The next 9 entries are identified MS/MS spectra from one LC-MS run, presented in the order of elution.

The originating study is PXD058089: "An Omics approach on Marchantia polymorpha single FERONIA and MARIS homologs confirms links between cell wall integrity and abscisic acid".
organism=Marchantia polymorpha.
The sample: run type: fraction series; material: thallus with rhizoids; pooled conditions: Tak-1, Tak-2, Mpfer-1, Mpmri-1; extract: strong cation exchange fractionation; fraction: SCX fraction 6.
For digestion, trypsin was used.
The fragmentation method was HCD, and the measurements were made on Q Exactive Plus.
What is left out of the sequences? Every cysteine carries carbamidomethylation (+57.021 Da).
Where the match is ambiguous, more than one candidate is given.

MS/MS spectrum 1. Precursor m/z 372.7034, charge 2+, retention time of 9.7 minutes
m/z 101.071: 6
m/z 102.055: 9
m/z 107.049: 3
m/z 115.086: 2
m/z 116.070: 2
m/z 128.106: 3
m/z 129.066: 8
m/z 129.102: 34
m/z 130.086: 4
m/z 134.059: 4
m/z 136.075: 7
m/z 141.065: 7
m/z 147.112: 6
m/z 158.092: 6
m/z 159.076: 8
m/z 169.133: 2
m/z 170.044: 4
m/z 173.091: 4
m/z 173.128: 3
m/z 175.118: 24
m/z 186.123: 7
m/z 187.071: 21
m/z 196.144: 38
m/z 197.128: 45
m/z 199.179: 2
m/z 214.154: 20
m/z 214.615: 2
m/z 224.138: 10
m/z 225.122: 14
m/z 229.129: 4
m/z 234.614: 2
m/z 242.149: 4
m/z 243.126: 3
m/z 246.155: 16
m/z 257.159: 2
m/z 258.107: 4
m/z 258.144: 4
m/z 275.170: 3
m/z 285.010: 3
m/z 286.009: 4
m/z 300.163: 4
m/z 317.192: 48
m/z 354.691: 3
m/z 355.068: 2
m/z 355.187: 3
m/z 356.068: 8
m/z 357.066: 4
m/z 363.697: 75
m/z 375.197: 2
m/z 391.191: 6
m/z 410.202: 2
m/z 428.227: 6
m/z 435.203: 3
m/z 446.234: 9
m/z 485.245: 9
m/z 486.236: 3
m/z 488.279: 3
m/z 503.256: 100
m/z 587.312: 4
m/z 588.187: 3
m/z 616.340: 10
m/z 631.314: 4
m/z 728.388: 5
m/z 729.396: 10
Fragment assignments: 101.071 a1; 102.055 E immonium; 158.092 y1-NH3; 159.076 internal GE-CO; 175.118 y1; 187.071 internal GE; 214.154 a2; 214.615 y4-H2O^2; 224.138 b2-H2O; 225.122 b2-NH3; 229.129 y2-NH3; 242.149 b2; 243.126 y5-H2O^2; 246.155 y2; 258.107 internal GEA; 300.163 y3-NH3; 317.192 y3; 363.697 p-H2O^2; 410.202 b4-H2O; 428.227 y4-H2O; 446.234 y4; 485.245 y5-H2O; 503.256 y5; 616.340 y6
Assignment: QLGEAAR - 99%
Modifications: none | Explained intensity: 61% | Bonds covered: 6 of 6 | Protein match: Fe2OG dioxygenase domain-containing protein (Mp_1g11700, A0AAF6AP35) | Observed mass: 743.392 Da | Order not shown by the fragments: none

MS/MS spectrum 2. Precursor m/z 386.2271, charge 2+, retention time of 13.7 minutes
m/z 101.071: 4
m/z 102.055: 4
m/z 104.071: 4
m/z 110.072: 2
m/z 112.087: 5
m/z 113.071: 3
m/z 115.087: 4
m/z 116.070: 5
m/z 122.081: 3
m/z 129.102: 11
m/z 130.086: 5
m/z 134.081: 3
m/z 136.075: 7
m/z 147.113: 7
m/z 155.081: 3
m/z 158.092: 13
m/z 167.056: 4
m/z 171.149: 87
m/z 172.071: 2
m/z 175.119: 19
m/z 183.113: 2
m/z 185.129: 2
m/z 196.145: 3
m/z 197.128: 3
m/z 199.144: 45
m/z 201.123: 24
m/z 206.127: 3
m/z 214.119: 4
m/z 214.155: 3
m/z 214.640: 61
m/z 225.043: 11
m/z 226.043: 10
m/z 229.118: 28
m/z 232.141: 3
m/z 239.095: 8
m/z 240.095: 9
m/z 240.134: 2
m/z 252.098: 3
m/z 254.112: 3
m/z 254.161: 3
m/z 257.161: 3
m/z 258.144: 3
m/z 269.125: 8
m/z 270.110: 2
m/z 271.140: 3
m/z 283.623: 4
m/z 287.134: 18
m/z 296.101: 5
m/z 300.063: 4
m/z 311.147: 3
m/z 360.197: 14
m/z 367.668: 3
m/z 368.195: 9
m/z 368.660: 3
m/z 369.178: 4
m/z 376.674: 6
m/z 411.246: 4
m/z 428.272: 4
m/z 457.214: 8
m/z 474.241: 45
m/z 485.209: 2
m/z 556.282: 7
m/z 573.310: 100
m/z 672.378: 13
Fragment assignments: 112.087 R-NH3 immonium; 158.092 y1-NH3; 171.149 a2; 172.071 internal NG; 175.119 y1; 199.144 b2; 214.119 internal VN; 232.141 y2; 271.140 internal VNG; 360.197 y4; 457.214 y5-NH3; 474.241 y5; 556.282 y6-NH3; 573.310 y6; 672.378 y7
Assignment: VVVNGAGR - 99%
Modifications: none | Explained intensity: 53% | Bonds covered: 6 of 7 | Observed mass: 770.440 Da | Order not shown by the fragments: G5-A6

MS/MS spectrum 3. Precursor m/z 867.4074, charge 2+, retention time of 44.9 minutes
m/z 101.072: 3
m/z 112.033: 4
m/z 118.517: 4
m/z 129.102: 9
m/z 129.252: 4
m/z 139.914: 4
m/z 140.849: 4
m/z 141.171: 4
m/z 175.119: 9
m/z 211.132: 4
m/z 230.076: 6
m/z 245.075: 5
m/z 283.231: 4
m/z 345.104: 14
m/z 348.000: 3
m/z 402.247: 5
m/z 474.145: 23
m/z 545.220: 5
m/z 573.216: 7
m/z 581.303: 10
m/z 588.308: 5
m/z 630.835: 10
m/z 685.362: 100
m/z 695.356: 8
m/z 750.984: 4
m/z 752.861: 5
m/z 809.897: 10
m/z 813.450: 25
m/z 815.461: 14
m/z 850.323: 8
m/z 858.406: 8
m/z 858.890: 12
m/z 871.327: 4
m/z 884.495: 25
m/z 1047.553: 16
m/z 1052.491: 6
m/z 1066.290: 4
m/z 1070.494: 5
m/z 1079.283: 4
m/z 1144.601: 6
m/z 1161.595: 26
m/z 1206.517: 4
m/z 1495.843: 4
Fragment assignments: 175.119 y1; 230.076 b2; 245.075 internal DE; 345.104 b3; 402.247 y3; 474.145 b4; 545.220 a5; 573.216 b5; 581.303 y10^2; 588.308 y5; 630.835 y11^2; 685.362 y6; 695.356 y12^2; 752.861 y13^2; 809.897 y14^2; 813.450 y7; 850.323 b7; 858.406 p-H2O^2; 858.890 p-NH3^2; 884.495 y8; 1047.553 y9; 1161.595 y10
Assignment: DNDEVNYAKPGENLR - 99%
Modifications: none | Explained intensity: 77% | Bonds covered: 12 of 14 | Observed mass: 1732.800 Da | Order not shown by the fragments: G11-E12, N13-L14

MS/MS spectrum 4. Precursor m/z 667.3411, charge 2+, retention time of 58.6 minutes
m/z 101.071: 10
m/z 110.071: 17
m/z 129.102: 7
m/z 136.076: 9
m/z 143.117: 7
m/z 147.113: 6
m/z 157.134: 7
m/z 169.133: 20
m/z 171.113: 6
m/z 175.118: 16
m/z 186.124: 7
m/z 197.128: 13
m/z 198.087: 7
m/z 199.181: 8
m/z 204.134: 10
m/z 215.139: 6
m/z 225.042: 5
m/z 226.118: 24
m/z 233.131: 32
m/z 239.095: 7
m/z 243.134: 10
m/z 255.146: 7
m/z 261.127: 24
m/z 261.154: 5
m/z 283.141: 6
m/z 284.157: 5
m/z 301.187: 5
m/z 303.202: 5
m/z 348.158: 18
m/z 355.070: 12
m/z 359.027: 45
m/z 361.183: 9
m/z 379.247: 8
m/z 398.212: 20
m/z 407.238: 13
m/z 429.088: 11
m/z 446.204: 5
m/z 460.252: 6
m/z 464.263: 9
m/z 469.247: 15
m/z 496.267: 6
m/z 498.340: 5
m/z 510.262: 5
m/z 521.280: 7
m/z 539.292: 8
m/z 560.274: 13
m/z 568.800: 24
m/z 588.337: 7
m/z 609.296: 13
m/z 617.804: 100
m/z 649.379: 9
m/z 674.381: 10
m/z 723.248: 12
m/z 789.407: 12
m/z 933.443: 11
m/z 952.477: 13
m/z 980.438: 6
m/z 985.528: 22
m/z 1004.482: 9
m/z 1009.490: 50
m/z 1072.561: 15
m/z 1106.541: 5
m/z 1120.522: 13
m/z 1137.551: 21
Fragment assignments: 101.071 Q immonium; 136.076 Y immonium; 169.133 a2; 175.118 y1; 197.128 b2; 283.141 internal PQG; 361.183 y3; 446.204 internal PQGY; 460.252 y4; 560.274 y10-H2O^2; 609.296 y11-NH3^2; 617.804 y11^2; 674.381 y6; 789.407 y7; 952.477 y8; 1009.490 y9; 1120.522 y10-NH3; 1137.551 y10
Assignment: VPQGYDTLVGER - 99%
Modifications: none | Explained intensity: 40% | Bonds covered: 9 of 11 | Protein match: Uncharacterized protein (AXG93_1231s1270, A0A176VQ48) | Observed mass: 1332.668 Da | Order not shown by the fragments: T7-L8, G10-E11

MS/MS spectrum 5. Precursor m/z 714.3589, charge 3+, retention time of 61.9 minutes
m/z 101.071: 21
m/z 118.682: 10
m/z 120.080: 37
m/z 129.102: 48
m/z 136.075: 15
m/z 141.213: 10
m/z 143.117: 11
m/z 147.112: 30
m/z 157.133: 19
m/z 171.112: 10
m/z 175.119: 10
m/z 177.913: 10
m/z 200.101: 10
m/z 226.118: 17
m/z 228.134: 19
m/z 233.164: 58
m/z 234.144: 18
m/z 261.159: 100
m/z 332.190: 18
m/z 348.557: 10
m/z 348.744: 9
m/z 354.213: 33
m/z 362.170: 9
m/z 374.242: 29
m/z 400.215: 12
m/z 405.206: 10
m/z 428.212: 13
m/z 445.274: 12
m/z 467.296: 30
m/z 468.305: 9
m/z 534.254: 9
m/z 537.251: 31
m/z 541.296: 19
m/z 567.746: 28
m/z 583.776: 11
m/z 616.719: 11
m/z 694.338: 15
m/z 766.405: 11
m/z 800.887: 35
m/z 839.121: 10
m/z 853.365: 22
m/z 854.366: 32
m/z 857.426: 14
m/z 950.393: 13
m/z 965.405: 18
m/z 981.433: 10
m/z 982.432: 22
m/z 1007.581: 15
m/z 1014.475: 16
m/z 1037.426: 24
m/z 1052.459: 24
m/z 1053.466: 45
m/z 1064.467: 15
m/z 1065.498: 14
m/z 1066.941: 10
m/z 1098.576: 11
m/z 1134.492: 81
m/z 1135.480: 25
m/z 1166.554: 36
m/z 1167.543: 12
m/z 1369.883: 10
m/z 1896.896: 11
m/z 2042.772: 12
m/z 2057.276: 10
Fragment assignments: 101.071 Q immonium; 129.102 y1-H2O; 143.117 a2; 147.112 y1; 171.112 b2; 228.134 b3; 234.144 y2; 354.213 internal PQK; 400.215 a5; 405.206 y4; 428.212 b5; 467.296 internal LPQK; 534.254 y5; 541.296 b6; 567.746 y11^2; 766.405 b8; 800.887 y15^2; 857.426 y16^2; 950.393 y9; 1007.581 b10; 1014.475 y20^2; 1037.426 y10; 1134.492 y11; 1896.896 y18-NH3
Assignment: LGGAELPQKIPSSDDVENGSK - 99%
Modifications: none | Explained intensity: 40% | Bonds covered: 13 of 20 | Observed mass: 2140.055 Da | Order not shown by the fragments: A4-E5, P7-Q8, K9-I10, S13-V16, N18-G19

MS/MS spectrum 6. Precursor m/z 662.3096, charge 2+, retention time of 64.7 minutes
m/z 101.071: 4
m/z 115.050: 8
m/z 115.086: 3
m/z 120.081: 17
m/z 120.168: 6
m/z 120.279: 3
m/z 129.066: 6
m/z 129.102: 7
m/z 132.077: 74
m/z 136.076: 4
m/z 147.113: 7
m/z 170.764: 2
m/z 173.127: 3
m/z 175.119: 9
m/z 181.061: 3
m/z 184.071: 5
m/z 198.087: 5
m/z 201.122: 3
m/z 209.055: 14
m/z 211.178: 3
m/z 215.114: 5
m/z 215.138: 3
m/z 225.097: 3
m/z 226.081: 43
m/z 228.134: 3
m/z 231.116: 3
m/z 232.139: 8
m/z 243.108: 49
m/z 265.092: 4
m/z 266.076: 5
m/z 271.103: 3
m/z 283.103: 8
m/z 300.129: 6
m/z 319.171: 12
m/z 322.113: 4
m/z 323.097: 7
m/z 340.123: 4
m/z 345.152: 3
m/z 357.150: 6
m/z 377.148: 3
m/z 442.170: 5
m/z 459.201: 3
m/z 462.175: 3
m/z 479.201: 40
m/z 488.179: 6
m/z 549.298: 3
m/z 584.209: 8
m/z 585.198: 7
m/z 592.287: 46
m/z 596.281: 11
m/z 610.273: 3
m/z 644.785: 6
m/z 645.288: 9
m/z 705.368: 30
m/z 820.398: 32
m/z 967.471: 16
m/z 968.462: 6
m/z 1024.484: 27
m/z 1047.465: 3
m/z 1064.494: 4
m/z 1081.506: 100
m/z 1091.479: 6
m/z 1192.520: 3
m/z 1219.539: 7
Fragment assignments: 101.071 Q immonium; 115.050 internal GG; 120.081 F immonium; 175.119 y1; 215.114 a2; 225.097 b2-H2O; 226.081 b2-NH3; 232.139 y2; 243.108 b2; 283.103 b3-NH3; 300.129 b3; 319.171 y3; 340.123 b4-NH3; 357.150 b4; 462.175 y4-NH3; 479.201 y4; 592.287 y5; 596.281 y11-H2O^2; 705.368 y6; 820.398 y7; 967.471 y8; 1024.484 y9; 1081.506 y10
Assignment: NQGGFDIICSGR - 99%
Modifications: only the fixed ones | Explained intensity: 65% | Bonds covered: 10 of 11 | Protein match: Pyrophosphate--fructose 6-phosphate 1-phosphotransferase subunit beta (PFP-BETA, A0A176W3Q8) | Observed mass: 1322.605 Da | Order not shown by the fragments: N1-Q2

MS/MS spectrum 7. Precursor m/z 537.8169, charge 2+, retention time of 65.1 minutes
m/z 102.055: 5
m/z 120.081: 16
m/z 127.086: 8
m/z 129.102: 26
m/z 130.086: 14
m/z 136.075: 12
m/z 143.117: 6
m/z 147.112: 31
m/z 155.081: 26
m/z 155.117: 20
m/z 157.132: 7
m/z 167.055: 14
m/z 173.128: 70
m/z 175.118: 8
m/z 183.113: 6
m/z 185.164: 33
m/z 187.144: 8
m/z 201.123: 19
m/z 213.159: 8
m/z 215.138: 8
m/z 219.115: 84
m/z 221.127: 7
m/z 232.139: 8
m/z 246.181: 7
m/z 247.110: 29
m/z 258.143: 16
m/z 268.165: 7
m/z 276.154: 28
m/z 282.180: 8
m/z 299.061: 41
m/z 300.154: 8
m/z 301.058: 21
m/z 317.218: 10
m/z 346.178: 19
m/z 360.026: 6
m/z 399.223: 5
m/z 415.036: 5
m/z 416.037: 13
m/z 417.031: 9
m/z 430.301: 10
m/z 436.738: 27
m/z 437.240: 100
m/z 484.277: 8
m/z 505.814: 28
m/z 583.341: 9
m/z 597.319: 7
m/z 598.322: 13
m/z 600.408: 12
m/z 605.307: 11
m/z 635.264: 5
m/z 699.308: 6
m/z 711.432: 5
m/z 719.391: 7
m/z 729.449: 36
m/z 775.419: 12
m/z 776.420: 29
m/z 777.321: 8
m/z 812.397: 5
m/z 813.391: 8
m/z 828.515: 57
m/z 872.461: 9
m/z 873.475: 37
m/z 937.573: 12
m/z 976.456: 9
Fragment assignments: 102.055 E immonium; 129.102 y1-H2O; 130.086 y1-NH3; 147.112 y1; 183.113 b2-CH4SO; 219.115 a2; 246.181 y2; 247.110 b2; 282.180 b3-CH4SO; 300.154 internal VEA; 317.218 y3; 346.178 b3; 399.223 internal VVEA; 430.301 y4; 505.814 p-CH4SO^2; 600.408 y6; 711.432 y7-H2O; 729.449 y7; 828.515 y8
Assignment: M[Oxidation]VVEAVLAVK - 99%
Modifications: oxidation on M1 | Explained intensity: 35% | Bonds covered: 7 of 9 | Observed mass: 1073.619 Da | Order not shown by the fragments: M1-V2, A5-V6

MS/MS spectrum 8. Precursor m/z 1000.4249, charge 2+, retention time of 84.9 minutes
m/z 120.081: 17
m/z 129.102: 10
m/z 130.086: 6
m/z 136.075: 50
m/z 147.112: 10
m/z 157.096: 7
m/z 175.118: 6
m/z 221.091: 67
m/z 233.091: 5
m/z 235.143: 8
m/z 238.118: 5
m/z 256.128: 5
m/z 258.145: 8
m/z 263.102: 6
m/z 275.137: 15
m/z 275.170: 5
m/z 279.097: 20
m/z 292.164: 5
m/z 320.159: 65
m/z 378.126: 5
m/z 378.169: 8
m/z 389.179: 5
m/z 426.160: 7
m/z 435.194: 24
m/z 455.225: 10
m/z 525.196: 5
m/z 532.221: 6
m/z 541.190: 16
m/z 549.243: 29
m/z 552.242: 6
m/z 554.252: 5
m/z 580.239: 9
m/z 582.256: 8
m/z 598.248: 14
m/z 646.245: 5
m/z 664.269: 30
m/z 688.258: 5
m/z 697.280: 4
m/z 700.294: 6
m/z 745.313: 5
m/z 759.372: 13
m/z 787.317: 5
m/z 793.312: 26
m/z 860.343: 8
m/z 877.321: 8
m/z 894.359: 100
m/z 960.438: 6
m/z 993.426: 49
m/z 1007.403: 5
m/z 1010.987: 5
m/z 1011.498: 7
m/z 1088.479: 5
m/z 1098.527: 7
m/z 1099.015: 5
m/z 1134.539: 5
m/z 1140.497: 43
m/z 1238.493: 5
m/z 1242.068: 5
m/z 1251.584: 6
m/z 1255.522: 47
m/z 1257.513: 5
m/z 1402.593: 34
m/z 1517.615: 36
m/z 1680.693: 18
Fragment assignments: 120.081 F immonium; 129.102 y1-H2O; 130.086 y1-NH3; 136.075 Y immonium; 147.112 y1; 157.096 internal GV; 221.091 b2; 258.145 y2-NH3; 263.102 internal DF; 275.170 y2; 279.097 internal YD; 292.164 a3; 320.159 b3; 378.126 internal DFD; 525.196 internal DFDF; 532.221 y4-NH3; 541.190 internal YDFD; 549.243 y4; 580.239 b5-H2O; 598.248 b5; 664.269 y5; 745.313 b6; 793.312 y6; 860.343 b7; 894.359 y7; 993.426 y8; 1007.403 b8; 1140.497 y9; 1238.493 y10-NH3; 1255.522 y10; 1402.593 y11; 1517.615 y12; 1680.693 y13
Assignment: YGVYDFDFVTEDNCQK - 99%
Modifications: only the fixed ones | Explained intensity: 78% | Bonds covered: 13 of 15 | Observed mass: 1998.835 Da | Order not shown by the fragments: Y1-G2, N13-C14

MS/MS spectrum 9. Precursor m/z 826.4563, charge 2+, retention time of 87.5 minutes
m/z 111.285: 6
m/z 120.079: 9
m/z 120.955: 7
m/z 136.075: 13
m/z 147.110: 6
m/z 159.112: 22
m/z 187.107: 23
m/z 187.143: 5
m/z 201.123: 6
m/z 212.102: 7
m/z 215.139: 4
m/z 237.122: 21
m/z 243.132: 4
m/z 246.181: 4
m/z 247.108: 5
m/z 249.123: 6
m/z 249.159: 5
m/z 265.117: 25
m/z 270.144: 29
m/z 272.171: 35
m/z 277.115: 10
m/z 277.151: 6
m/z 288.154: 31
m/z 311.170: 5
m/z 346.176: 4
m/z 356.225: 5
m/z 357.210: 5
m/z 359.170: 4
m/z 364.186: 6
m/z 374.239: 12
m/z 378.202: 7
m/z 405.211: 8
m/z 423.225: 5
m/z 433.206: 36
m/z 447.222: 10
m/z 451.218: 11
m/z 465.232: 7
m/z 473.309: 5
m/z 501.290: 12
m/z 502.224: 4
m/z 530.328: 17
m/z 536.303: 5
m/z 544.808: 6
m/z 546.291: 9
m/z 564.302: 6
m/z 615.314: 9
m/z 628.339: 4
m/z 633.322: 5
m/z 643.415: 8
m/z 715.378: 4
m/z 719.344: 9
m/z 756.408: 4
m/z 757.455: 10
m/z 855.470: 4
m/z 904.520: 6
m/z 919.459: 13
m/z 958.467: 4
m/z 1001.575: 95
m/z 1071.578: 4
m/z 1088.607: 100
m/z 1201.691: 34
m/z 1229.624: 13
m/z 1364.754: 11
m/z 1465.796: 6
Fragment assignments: 120.079 F immonium; 136.075 Y immonium; 147.110 y1; 159.112 a2; 187.107 b2; 201.123 internal VT; 237.122 internal TY-CO; 246.181 y2; 247.108 internal TY-H2O; 265.117 internal TY; 270.144 b3-H2O; 288.154 b3; 346.176 internal VTY-H2O; 357.210 y3-NH3; 359.170 internal PFN; 364.186 internal VTY; 374.239 y3; 378.202 internal TYL; 423.225 a4; 433.206 b4-H2O; 451.218 b4; 465.232 internal TYLS; 473.309 y4; 501.290 y9^2; 530.328 y5; 536.303 a5; 544.808 y10^2; 546.291 b5-H2O; 564.302 b5; 628.339 internal PFNLGV; 633.322 b6-H2O; 643.415 y6; 757.455 y7; 904.520 y8; 1001.575 y9; 1071.578 y10-NH3; 1088.607 y10; 1201.691 y11; 1364.754 y12; 1465.796 y13
Assignment: SVTYLSPFNLGVQVK - 99%
Modifications: none | Explained intensity: 77% | Bonds covered: 13 of 14 | Protein match: GDSL esterase/lipase (AXG93_1504s1270, A0A176VNT9) | Observed mass: 1650.898 Da | Order not shown by the fragments: S1-V2